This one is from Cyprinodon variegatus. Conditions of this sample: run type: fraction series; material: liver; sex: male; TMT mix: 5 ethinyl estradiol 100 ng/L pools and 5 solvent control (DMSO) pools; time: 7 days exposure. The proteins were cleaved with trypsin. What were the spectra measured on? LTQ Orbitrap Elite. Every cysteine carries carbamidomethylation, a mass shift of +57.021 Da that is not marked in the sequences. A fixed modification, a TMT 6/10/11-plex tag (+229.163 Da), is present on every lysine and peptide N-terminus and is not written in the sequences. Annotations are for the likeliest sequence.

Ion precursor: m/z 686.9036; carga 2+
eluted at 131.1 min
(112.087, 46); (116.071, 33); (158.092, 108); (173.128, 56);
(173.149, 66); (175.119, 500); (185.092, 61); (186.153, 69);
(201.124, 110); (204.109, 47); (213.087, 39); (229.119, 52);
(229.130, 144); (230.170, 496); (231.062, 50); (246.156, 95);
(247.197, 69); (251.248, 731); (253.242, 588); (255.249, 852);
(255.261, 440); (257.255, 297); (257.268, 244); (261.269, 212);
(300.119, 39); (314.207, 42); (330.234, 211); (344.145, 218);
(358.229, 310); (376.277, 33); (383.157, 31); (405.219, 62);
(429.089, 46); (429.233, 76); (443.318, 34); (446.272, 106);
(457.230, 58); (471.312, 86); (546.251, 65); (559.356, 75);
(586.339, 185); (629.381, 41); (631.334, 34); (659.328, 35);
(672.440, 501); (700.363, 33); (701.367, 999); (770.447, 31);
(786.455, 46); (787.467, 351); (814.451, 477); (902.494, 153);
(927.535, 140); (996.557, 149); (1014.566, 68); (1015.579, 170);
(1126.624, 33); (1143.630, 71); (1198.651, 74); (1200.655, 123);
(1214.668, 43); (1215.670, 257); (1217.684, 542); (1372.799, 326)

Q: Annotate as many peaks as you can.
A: 175.12: y1 | 246.16: y2 | 446.27: y4 | 559.36: y5 | 672.44: y6 | 787.47: y7 | 902.49: y8 | 1015.58: y9 | 358.23: b1 | 471.31: b2 | 586.34: b3 | 701.37: b4 | 814.45: b5 | 927.54: b6 | 1014.57: b7 | 158.09: y1-NH3 | 229.13: y2-NH3 | 770.45: y7-NH3 | 996.56: b7-H2O | 330.23: a1 | 443.32: a2 | 786.46: a5 | 1372.80: p | 173.13: int IS-CO | 201.12: int IS | 229.12: int ID | 231.06: int DD | 314.21: int IIS | 344.15: int IDD | 429.23: int DIIS | 457.23: int IDDI | 112.09: R-NH3 immonium | 230.17: whole tag

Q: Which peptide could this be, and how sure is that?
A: QIDDIISIAR 99%

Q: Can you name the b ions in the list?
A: b1, b2, b3, b4, b5, b6 and b7.

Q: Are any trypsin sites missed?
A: No missed cleavages.

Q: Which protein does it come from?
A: alcohol dehydrogenase (NADP(+)) (A0A3Q2FT72), residues 167 to 176.